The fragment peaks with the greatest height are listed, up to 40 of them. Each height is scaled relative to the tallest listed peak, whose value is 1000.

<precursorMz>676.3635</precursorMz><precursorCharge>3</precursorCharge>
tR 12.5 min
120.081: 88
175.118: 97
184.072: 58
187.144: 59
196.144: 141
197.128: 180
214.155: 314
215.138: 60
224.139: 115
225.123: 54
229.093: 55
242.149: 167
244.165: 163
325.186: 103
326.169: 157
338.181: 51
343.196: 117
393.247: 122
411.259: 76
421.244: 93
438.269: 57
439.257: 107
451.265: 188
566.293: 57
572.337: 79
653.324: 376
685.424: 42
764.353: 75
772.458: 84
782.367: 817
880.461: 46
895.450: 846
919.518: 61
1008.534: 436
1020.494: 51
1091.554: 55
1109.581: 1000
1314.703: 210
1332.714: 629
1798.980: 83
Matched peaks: 120.081 (Imm-F) | 229.093 (b2) | 244.165 (y2) | 572.337 (y6) | 685.424 (y7) | 772.458 (y8) | 919.518 (y9) | 1020.494 (b10-NH3) | 1798.980 (y18)
Interpretation: NNPLYHAGAVAFSISAGIPK
Chance of being right: 0.90
Other possibilities: none close
Calculated monoisotopic mass: 2026.0636 Da
Matched intensity: 9%
Cleavages seen: 6 of 19
Residues whose order the peaks leave open: P3-A11, S15-I18, P19-K20
Another precursor seems to contribute: QLTLLESDLYR, 2+, precursor 675.87. Ions: 175.118 (y1) | 242.149 (b2) | 338.181 (y2) | 343.196 (b3) | 451.265 (y3) | 566.293 (y4) | 653.324 (y5) | 782.367 (y6) | 895.450 (y7) | 1008.534 (y8) | 1109.581 (y9)

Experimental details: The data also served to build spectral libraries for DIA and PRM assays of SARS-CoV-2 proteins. Cleavage enzyme: trypsin. Data acquired on Orbitrap Fusion Lumos.